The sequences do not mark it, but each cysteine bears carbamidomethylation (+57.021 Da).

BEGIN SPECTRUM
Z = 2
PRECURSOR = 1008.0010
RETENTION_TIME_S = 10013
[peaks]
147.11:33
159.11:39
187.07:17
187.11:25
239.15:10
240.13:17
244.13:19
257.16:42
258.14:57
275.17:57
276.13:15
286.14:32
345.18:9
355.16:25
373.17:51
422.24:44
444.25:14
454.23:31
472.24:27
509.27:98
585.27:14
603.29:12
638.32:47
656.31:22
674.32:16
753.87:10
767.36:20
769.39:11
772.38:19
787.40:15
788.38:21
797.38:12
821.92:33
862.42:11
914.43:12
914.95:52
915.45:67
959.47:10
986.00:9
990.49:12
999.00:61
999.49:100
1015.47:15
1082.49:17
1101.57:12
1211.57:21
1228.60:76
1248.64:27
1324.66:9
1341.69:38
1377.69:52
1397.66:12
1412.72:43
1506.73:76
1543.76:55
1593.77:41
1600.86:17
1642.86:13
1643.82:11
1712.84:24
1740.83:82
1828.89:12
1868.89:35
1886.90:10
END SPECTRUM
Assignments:
  147.11 y1 +K
  275.17 y2 +Q
  422.24 y3 +F
  509.27 y4 +S
  638.32 y5 +E
  767.36 y6 +E
  914.43 y7 +F
  1015.47 y8 +T
  1228.60 y10 +GR
  1341.69 y11 +I
  1412.72 y12 +A
  1543.76 y13 +M
  772.38 y13^2
  821.92 y14^2 +V
  1828.89 y16 +GE
  914.95 y16^2
  187.11 b2 +SV
  244.13 b3 +G
  373.17 b4 +E
  472.24 b5 +V
  603.29 b6 +M
  674.32 b7 +A
  787.40 b8 +I
  1101.57 b11 +GRT
  1248.64 b12 +F
  1377.69 b13 +E
  1506.73 b14 +E
  753.87 b14^2
  1593.77 b15 +S
  797.38 b15^2
  1740.83 b16 +F
  1868.89 b17 +Q
  257.16 y2-18
  258.14 y2-17
  1211.57 y10-17
  1324.66 y11-17
  355.16 b4-18
  454.23 b5-18
  585.27 b6-18
  656.31 b7-18
  769.39 b8-18
  788.38 b15-18^2
  159.11 a2
  345.18 a4
  444.25 a5
  1712.84 a16
  999.00 p-18^2
  999.49 p-17^2
  187.07 int. GE
  276.13 int. FQ
  286.14 int. VGE
  915.45 y16^2+i
Best candidate: SVGEVMAIGRTFEESFQK
Confidence: very high, 99%
Runners-up: -
Molecular formula: C88H139N23O29S
Mass error: +2.2 ppm
Intensity explained: 92%
Backbone bonds with an ion: 15 of 17
Source protein: Carbamoyl-phosphate synthase [ammonia], mitochondrial (Cps1, Q8C196)
Residues: 794-811
Neutral mass: 2013.987 Da
Stretches of unproven order: S1-V2, G9-R10

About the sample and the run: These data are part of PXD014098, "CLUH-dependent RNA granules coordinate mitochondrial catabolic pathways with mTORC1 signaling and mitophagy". Organism of origin: Mus musculus. Conditions of this sample: material: primary hepatocytes; genotype: liver-specific Cluh knockout. Digest: trypsin. Instrument: Q Exactive, HCD.